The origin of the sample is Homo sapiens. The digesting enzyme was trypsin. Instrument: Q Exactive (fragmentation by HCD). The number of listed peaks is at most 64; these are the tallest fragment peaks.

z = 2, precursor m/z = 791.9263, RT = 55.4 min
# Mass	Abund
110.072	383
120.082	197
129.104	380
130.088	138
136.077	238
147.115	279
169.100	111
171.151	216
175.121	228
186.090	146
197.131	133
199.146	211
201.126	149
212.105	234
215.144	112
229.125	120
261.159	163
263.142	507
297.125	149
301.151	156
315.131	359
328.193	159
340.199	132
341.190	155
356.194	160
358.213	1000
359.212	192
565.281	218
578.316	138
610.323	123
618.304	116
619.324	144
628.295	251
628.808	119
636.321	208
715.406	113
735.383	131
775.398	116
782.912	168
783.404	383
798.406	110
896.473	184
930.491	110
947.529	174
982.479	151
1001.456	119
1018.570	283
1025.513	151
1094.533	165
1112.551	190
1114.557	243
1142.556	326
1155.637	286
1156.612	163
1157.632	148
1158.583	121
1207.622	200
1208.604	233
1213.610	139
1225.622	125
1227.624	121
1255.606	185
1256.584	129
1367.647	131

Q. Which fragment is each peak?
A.
* 358.213 = y3
* 110.072 = immonium H
* 783.404 = precursor-NH3++
* 129.104 = y1-H2O
* 315.131 = b3
* 1155.637 = y10
* 1018.570 = y9
* 147.115 = y1
* 212.105 = internal PN
* 1208.604 = b11-NH3
* 565.281 = b5
* 636.321 = b6
* 1207.622 = b11-H2O
* 120.082 = immonium F
* 1112.551 = b10
* 896.473 = b8
* 947.529 = y8
* 782.912 = precursor-H2O++
* 1094.533 = b10-H2O
* 261.159 = y2
* 341.190 = y3-NH3
* 1025.513 = b9
* 297.125 = b3-H2O
* 201.126 = internal SL
* 186.090 = internal AN
* 130.088 = y1-NH3
* 578.316 = y10++
* 340.199 = y3-H2O
* 1225.622 = b11
* 618.304 = b6-H2O
* 930.491 = y8-NH3

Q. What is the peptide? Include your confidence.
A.
- EANIHAFIESLPNK, probability 99%

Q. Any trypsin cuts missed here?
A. There are none.

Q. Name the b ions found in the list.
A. b3, b5, b6, b8, b9, b10 and b11.

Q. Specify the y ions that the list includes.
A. y1, y2, y3, y8, y9 and y10.